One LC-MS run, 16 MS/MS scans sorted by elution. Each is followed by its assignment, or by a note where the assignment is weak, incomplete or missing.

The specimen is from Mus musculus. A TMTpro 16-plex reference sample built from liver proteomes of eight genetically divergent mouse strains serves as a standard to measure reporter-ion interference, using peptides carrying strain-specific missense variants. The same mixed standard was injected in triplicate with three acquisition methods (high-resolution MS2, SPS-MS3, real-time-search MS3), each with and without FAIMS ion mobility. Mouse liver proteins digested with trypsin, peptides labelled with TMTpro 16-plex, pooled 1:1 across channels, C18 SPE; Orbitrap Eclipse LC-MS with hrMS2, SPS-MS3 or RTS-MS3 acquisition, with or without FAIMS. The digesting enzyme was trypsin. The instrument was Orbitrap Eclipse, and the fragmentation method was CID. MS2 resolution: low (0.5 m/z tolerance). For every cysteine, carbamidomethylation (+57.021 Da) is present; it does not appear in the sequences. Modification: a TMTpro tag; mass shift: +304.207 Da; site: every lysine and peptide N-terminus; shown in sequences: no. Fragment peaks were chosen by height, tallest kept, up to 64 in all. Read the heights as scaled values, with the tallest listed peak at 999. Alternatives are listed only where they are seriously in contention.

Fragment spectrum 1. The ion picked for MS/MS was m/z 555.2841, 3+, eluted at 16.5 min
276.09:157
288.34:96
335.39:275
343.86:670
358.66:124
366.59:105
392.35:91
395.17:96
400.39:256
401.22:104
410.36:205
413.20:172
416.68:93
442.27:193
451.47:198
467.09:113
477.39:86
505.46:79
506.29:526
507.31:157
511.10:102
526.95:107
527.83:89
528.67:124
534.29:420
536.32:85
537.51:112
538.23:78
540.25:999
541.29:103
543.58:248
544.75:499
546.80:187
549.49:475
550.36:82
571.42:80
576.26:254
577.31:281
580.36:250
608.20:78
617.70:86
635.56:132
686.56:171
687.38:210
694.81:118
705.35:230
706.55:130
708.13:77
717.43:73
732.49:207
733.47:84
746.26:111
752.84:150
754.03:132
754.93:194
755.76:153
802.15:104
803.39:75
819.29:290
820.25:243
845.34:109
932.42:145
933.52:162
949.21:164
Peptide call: SNPT[+27.9949]LNEYHTR
Posterior probability: 0.70
Other contenders: S[+27.9949]NPTLNEYHTR [0.20]
Peak assignments for the first candidate:
ion	m/z
b2	506.29
b7^2	544.75
precursor-H2O^3	549.49
y6	819.29
y4	576.26
y5	705.35
y6^2	410.36
y3	413.20
y2	276.09
b2 13C	507.31
y7	932.42
y5 13C	706.55
b9^2	694.81
y3-H2O	395.17

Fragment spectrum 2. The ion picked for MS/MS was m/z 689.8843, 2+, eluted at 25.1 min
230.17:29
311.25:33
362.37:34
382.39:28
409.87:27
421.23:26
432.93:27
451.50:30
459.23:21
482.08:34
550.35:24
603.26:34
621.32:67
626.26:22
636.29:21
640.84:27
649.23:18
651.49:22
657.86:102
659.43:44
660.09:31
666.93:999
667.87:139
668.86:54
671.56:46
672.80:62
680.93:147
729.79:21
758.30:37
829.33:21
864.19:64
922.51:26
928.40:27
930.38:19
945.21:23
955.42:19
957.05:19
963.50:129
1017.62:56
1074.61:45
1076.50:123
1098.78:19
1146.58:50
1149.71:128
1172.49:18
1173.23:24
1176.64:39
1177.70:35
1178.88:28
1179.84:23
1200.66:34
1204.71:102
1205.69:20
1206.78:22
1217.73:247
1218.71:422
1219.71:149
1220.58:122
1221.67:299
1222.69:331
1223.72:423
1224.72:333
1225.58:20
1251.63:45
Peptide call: GSTAS[+27.9949]QVLQR
Posterior probability: 0.40
Other contenders: none close
Peak assignments:
ion	m/z
precursor-H2O^2	680.93
b7	963.50
b8	1076.50
b9	1204.71
b4	621.32
y9	1017.62
a9	1176.64
y6	758.30
b1	362.37
b4-H2O	603.26
a2	421.23
b3	550.35
y5-NH3	626.26
y7	829.33
b9 13C	1205.69

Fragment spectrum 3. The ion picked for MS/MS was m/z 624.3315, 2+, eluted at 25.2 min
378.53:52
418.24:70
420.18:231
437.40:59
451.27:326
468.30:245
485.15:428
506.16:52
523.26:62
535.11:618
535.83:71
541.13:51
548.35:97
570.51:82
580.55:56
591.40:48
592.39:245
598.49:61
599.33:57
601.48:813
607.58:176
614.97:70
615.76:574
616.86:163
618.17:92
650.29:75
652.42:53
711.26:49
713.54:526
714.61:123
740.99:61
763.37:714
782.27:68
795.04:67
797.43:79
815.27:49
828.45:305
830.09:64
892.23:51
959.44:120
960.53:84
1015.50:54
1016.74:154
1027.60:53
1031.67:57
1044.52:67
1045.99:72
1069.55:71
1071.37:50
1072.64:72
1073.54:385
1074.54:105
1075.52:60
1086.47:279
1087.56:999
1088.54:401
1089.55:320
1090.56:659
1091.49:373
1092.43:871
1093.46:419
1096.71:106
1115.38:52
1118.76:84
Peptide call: DDS[+27.9949]IPVNR
Posterior probability: 0.90
Other contenders: none close
Peak assignments:
ion	m/z
b4	763.37
b2	535.11
precursor-H2O^2	615.76
y6	713.54
y4	485.15
b7	1073.54
y7	828.45
y4-NH3	468.30
b1	420.18
y6 13C	714.61
b6	959.44
b7 13C	1074.54
b6 13C	960.53
b3	650.29
y5	598.49

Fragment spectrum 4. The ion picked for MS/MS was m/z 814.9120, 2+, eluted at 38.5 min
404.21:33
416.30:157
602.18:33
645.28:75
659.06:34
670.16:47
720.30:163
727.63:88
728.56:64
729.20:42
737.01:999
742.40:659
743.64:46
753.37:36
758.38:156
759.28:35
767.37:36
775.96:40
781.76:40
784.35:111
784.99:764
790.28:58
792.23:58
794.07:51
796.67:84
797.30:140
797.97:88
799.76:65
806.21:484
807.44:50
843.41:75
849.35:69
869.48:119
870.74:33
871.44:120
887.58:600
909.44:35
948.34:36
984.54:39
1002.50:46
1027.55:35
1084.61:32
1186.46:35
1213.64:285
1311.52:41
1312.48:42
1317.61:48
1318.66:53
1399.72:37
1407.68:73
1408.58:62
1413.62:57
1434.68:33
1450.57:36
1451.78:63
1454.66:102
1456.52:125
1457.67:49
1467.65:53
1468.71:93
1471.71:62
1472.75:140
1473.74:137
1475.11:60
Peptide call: VNSDEVGGEALGR, carrying a sodium ion in place of a proton (+21.982 Da) at an undetermined site
Posterior probability: 0.90
Other contenders: none close
Peak assignments:
ion	m/z
b4	742.40
y9	887.58
precursor-H2O^2	806.21
b9	1213.64
y4	416.30
y8	758.38
b5	871.44
y9-H2O	869.48
b12	1454.66
a5	843.41
b7	1027.55
y8 13C	759.28
b1	404.21
b8	1084.61

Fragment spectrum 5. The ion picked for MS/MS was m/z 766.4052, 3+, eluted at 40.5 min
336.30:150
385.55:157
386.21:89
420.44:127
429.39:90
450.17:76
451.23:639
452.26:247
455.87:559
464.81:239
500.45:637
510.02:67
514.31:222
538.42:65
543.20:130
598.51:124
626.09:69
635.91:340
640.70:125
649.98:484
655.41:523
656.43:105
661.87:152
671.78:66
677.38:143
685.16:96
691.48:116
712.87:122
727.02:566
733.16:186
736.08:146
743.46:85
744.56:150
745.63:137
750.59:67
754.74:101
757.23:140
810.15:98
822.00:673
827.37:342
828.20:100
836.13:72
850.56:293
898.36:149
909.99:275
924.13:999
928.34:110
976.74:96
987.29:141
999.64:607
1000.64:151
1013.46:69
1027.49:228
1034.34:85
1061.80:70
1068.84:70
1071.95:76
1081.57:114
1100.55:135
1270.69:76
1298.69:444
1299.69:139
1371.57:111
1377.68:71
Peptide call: THQVSAAPTSS[+27.9949]AGDGFK
Posterior probability: 0.65
Other contenders: THQVSAAPTS[+27.9949]SAGDGFK [0.20]
Peak assignments for the first candidate:
ion	m/z
b16^2	924.13
b14^2	822.00
y1	451.23
b7^2	500.45
b7	999.64
b12-H2O^2	727.02
y3	655.41
y10^2	649.98
y10	1298.69
y5	827.37
b15^2	850.56
y1 13C	452.26
b6^2	464.81
b4^2 or y4^2	385.55
b7 13C	1000.64
b3^2	336.30
y6	898.36
b12^2	736.08
y10 13C	1299.69
y8	1100.55
b2	543.20
y2	598.51
b11-H2O^2	691.48
b6	928.34
y3 13C	656.43
y5 13C	828.20
y11^2	685.16
b5^2	429.39
y6^2	450.17
y7	1013.46

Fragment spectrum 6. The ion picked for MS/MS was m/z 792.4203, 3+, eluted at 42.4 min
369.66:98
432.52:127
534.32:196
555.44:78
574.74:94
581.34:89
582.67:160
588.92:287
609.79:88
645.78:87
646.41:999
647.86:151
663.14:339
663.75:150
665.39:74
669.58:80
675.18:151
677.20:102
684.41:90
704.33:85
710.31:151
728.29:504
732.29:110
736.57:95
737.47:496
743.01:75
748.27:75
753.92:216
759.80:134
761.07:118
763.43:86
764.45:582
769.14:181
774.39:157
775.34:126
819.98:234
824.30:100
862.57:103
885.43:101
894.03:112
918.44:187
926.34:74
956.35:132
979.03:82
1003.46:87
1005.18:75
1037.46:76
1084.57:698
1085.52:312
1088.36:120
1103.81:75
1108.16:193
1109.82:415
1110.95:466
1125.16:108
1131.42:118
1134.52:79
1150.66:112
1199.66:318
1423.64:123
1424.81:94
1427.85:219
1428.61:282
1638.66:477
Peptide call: KPGPGMN[+0.9840]GAVEPCAQPR
Posterior probability: 0.98
Other contenders: none close
Peak assignments:
ion	m/z
b7^2	646.41
y10	1084.57
y6	728.29
b1	737.47
y16	1638.66
y11	1199.66
y10 13C	1085.52
b6^2	588.92
y16^2	819.98
b8^2	675.18
b9^2 or y6-H2O	710.31
b10^2	759.80
y8	956.35
b11^2	824.30
y14^2	743.01

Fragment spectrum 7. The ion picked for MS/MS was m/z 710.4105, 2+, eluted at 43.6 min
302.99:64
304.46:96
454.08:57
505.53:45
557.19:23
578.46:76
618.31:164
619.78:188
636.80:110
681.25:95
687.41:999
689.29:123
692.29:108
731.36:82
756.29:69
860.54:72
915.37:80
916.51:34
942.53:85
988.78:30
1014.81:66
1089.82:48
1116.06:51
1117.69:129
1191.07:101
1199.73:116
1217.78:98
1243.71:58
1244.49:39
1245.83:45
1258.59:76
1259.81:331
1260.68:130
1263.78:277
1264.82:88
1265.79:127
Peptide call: TVIIT[+27.9949]QEQR
Posterior probability: 0.90
Other contenders: none close
Peak assignments:
ion	m/z
b3	618.31
b7	1117.69
y5	689.29
b4	731.36
y7	915.37
b5	860.54
y2	302.99
b8	1245.83
b2	505.53
y7 13C	916.51
b6	988.78

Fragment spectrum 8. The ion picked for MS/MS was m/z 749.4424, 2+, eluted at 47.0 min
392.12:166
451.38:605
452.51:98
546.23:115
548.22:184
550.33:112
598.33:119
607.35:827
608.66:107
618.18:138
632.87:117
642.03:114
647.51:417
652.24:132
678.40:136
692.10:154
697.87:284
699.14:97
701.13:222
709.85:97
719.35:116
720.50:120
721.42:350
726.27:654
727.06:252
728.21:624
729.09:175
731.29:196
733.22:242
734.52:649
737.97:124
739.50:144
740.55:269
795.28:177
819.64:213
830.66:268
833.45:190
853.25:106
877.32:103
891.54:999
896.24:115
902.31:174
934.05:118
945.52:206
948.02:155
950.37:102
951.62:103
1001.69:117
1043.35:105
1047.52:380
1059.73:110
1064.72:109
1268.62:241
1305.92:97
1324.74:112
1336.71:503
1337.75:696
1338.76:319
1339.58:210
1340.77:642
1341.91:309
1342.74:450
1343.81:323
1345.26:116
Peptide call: SGVVT[+27.9949]DGVK
Posterior probability: 0.85
Other contenders: none close
Peak assignments:
ion	m/z
b6	891.54
y3	607.35
y1	451.38
b4	647.51
b8	1047.52
precursor-H2O^2	740.55
b3	548.22
b1	392.12
y2	550.33
y1 13C	452.51

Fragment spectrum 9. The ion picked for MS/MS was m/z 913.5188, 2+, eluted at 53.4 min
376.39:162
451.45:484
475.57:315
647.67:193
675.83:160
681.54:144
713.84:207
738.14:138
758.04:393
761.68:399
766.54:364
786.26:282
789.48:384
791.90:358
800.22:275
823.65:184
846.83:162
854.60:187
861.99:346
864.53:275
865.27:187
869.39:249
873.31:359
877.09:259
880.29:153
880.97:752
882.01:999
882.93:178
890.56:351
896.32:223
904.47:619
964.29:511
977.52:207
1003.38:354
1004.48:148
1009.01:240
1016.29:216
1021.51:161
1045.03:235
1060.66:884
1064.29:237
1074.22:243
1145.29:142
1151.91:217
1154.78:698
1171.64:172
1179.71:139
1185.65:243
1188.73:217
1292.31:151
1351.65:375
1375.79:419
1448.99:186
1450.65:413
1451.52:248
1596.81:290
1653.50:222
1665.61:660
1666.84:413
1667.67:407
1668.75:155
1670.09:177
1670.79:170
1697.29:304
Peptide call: AVYQGPGSS[+27.9949]PVK
Posterior probability: 0.65
Other contenders: AVYQGPGS[+27.9949]SPVK [0.20]
Peak assignments for the first candidate:
ion	m/z
y8	1060.66
precursor-H2O^2	904.47
y1	451.45
b11	1375.79
y11	1450.65
y10	1351.65
b4	766.54
y7	1003.38
b2	475.57
y11 13C	1451.52
y9	1188.73
b7	977.52
y3	647.67
b5	823.65
y9-NH3	1171.64
b1	376.39
y7 13C	1004.48
b9	1179.71

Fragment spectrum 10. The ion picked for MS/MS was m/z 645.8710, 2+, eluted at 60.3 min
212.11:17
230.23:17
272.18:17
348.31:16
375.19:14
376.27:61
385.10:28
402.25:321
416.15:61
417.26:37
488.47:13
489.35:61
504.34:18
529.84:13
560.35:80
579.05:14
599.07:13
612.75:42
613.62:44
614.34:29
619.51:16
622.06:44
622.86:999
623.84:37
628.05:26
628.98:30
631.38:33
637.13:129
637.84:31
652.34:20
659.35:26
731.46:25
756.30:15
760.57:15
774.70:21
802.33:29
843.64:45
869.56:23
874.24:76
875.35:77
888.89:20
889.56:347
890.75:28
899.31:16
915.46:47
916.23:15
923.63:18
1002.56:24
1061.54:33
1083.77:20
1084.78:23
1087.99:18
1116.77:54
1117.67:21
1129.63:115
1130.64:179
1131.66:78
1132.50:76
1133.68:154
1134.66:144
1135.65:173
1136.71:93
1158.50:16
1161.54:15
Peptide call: ALAVS[+27.9949]DLNR
Posterior probability: 0.90
Other contenders: none close
Peak assignments:
ion	m/z
b6	889.56
y3	402.25
precursor-H2O^2	637.13
b3	560.35
b2	489.35
b1	376.27
b8	1116.77
y8	915.46
y7	802.33
y5-H2O	614.34
b6 13C	890.75
b4	659.35
y6	731.46
b7	1002.56
b8 13C	1117.67
a1	348.31

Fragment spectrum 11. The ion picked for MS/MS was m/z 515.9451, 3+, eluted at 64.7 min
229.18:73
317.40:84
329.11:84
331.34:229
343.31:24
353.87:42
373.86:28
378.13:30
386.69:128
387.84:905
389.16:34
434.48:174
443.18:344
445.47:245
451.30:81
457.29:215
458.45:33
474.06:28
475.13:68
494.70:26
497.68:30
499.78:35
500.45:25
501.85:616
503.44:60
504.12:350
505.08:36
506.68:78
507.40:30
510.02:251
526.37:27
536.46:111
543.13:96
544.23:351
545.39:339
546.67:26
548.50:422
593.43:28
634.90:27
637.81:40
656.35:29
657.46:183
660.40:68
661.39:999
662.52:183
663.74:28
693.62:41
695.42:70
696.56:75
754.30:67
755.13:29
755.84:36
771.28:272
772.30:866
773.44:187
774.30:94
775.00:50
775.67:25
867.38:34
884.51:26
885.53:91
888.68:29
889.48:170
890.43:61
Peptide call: ENIIDLSNAN[-17.0265]R
Posterior probability: 0.60
Other contenders: ENIIDLSN[-17.0265]ANR [0.10]
Peak assignments for the first candidate:
ion	m/z
b3	661.39
b4^2	387.84
y7	772.30
b6^2	501.85
b2	548.50
y5	544.23
y8^2	443.18
precursor-H2O^3	510.02
b5^2	445.47
b3^2	331.34
y4	457.29
y7 13C	773.44
y6	657.46
b3 13C	662.52
b1 or y8-H2O^2	434.48
b5	889.48
y7^2	386.69
b7-H2O^2	536.46
y8	885.53
y6^2	329.11
b5 13C	890.43
y9^2	499.78
y4 13C	458.45
y3	343.31

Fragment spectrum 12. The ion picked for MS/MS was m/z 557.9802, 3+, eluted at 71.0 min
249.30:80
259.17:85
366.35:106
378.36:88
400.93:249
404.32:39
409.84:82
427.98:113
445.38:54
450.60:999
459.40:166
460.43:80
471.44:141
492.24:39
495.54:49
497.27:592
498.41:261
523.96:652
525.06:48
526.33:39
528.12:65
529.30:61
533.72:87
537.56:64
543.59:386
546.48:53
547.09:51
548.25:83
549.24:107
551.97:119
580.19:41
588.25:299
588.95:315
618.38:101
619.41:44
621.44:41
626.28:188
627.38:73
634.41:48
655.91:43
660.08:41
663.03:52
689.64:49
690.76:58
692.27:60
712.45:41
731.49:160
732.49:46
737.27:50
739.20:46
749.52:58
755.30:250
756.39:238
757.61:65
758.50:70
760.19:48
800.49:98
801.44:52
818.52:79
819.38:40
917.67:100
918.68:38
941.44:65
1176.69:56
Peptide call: VS[+27.9949]VISVEEPPQR
Posterior probability: 0.85
Other contenders: none close
Peak assignments:
ion	m/z
b6-H2O^2	450.60
b7^2	523.96
y4	497.27
b8^2	588.25
y4 13C	498.41
y6	755.30
y5	626.28
b6^2	459.40
b4	731.49
y8^2	471.44
precursor-H2O^3	551.97
y7^2	427.98
b4^2	366.35
b3	618.38
b6	917.67
b5-H2O	800.49
y6^2	378.36
b5^2	409.84
y4^2	249.30
b5	818.52
y5 13C	627.38
y8	941.44
b11^2	749.52
b5-H2O 13C	801.44
b4 13C	732.49
b3 13C	619.41
b5 13C	819.38
b1	404.32
b6 13C	918.68

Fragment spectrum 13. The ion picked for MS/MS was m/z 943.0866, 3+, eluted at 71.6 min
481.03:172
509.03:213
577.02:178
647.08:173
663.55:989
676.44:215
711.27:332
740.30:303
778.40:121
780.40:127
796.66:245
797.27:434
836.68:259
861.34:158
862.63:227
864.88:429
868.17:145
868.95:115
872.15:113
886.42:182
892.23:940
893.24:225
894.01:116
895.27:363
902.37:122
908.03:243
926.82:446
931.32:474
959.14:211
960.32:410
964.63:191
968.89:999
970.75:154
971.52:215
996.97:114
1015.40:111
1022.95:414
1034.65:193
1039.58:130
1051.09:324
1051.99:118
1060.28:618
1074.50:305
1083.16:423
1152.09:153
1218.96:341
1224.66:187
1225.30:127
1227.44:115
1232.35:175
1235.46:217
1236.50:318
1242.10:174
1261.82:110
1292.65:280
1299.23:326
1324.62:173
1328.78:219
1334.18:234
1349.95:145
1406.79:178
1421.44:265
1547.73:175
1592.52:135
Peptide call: GFGDGYNGYGGGPGGGNFGGS[+27.9949]PGYGGGR
Posterior probability: 0.40
Other contenders: none close
Peak assignments:
ion	m/z
b18^2	968.89
y7	663.55
y10	892.23
y19^2	797.27
b21^2	1083.16
b17^2	895.27
y16^2	711.27
y17^2	740.30
b10	1292.65
y16	1421.44
y10 13C	893.24
b9	1235.46
y5 or b2	509.03
y27-H2O^2	1224.66
y15	1324.62
y19	1592.52
y11	1039.58
y8	778.40
b19^2	996.97
b7	1015.40

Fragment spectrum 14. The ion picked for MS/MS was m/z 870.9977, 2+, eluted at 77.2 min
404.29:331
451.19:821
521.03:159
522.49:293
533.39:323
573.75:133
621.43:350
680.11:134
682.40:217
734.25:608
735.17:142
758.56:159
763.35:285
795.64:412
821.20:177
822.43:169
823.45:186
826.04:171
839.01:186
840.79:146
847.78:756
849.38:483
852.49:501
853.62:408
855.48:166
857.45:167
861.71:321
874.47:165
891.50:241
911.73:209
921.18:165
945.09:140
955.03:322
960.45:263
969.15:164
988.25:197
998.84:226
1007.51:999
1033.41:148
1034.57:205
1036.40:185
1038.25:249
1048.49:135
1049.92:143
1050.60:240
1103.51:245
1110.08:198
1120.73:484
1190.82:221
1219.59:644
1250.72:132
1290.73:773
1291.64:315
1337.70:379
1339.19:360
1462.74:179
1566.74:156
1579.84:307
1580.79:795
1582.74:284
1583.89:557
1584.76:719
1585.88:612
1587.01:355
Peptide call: VET[+27.9949]TEDLVAK
Posterior probability: 0.45
Other contenders: VETT[+27.9949]EDLVAK [0.45]
Peak assignments for the first candidate:
ion	m/z
b6	1007.51
y1	451.19
b9	1290.73
b8	1219.59
y4	734.25
b7	1120.73
y5	849.38
y9	1337.70
y3	621.43
b1	404.29
b2	533.39
precursor-H2O^2	861.71
b9 13C	1291.64
y2	522.49
b4	763.35
b5-H2O	874.47
y4 13C	735.17

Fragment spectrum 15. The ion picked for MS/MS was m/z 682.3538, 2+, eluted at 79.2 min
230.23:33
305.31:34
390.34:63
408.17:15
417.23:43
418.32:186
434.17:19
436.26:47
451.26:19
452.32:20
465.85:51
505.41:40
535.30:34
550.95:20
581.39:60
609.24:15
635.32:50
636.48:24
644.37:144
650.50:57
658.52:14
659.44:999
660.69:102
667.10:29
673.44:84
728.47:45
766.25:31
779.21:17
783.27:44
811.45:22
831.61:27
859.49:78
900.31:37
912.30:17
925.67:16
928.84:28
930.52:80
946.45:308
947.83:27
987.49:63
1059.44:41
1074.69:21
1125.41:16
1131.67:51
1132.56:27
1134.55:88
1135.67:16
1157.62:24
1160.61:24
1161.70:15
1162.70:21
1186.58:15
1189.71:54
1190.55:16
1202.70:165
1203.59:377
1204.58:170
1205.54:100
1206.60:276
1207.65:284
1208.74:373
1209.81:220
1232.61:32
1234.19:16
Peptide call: IYFMAGSS[+27.9949]R
Posterior probability: 0.75
Other contenders: IYFMAGS[+27.9949]SR [0.15]
Peak assignments for the first candidate:
ion	m/z
y8	946.45
b1	418.32
precursor-H2O^2	673.44
b5	930.52
b4	859.49
b6	987.49
a1	390.34
b2	581.39
b8	1189.71
b3	728.47
y7	783.27
y4-NH3	417.23
y7-NH3	766.25
b7	1074.69
b8 13C	1190.55

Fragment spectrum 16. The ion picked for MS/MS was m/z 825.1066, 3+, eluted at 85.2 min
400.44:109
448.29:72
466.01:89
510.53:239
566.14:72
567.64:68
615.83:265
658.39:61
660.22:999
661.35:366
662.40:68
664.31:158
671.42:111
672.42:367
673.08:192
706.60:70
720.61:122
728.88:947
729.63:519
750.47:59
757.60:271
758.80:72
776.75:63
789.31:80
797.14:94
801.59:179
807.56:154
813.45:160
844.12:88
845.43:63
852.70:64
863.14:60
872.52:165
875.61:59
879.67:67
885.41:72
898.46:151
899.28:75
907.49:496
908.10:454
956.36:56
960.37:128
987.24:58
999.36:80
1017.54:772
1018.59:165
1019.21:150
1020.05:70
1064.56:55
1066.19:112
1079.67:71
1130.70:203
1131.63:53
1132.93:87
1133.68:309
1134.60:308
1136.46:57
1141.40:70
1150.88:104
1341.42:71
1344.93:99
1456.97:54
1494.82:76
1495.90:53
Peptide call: GQILTMANPIIGN[+0.9840]GGAPDTTAR
Posterior probability: 0.85
Other contenders: none close
Peak assignments:
ion	m/z
y6	660.22
b11^2	728.88
y11	1017.54
b16^2	907.49
b10^2	672.42
y6 13C	661.35
b8	1133.68
b12^2	757.60
b9^2	615.83
b7^2	510.53
y12	1130.70
y11 13C	1018.59
b16-H2O^2	898.46
y10	960.37
y4	448.29
y18^2	879.67
y9	845.43
b15-H2O^2	863.14
b11	1456.97
y12 13C	1131.63